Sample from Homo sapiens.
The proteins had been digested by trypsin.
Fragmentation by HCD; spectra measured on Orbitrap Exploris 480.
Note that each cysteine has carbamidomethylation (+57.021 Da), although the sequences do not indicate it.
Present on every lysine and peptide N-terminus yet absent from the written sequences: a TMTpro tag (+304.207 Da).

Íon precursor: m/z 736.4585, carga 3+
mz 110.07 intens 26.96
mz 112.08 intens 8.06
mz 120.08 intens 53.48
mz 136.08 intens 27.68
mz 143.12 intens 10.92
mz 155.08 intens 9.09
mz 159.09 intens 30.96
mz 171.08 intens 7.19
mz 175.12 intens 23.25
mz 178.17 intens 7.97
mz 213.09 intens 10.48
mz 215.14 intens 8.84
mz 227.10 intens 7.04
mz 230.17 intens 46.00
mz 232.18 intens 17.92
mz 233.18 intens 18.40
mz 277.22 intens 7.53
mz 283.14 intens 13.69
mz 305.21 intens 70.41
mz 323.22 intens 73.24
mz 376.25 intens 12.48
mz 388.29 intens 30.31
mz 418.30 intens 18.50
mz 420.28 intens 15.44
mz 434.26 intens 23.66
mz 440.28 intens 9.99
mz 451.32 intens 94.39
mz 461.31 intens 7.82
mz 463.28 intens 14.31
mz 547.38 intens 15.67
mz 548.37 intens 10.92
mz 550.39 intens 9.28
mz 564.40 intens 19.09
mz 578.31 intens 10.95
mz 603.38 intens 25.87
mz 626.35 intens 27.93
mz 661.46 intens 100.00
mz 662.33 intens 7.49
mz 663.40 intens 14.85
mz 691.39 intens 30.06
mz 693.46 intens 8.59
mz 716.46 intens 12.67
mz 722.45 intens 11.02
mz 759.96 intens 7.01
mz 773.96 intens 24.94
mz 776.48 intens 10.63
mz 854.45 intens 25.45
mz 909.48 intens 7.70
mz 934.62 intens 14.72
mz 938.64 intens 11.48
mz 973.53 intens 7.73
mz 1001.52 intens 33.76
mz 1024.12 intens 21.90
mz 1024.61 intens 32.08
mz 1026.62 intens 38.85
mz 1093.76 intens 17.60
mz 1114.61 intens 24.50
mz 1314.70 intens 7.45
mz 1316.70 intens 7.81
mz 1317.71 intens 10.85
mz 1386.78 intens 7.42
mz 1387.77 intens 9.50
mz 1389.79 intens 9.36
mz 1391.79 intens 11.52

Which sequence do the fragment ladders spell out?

Converting the precursor at m/z 736.4585 (3+) to neutral mass gives 2206.354 Da.

y series read C-terminus first; origin at water plus a proton (19.018):
y1 451.32: +432.30 = K(+304.21)
y2 564.40: +113.08 = L/I
y3 661.46: +97.06 = P
y4 1093.76: +432.30 = K(+304.21)
Gap between the last y ion and the whole peptide (MH+): 1113.60 = an unread stretch

b ions read from the N-terminal end; the starting point is a proton (1.007):
b1 434.26: +433.25 = tentatively E, after taking off the terminal +304.21
b3 578.31: +144.05 = a gap (could be G + S, in either order)
b4 691.39: +113.08 = L/I
b5 854.45: +163.06 = Y
b6 1001.52: +147.07 = F
b7 1114.61: +113.09 = L/I

Result: [433.25][144.05]LYFLKPLK, incomplete where a mass is shown. L is written for L/I.

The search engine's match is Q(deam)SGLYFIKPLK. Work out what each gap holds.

Gap 433.25 -> (tmtpro)-Q(deam) (433.250)
Gap 144.05 -> SG (144.053)
The peptide's calculated mass is 2206.355 Da.

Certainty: very strong, 99%
Fragment annotation:
451.32	y1
564.40	y2
661.46	y3
1093.76	y4
547.38	y4 2+
434.26	b1
578.31	b3
691.39	b4
854.45	b5
1001.52	b6
1114.61	b7
773.96	b8 2+
663.40	a4
973.53	a6
693.46	int(FIK)
120.08	immonium F
136.08	immonium Y
305.21	whole tag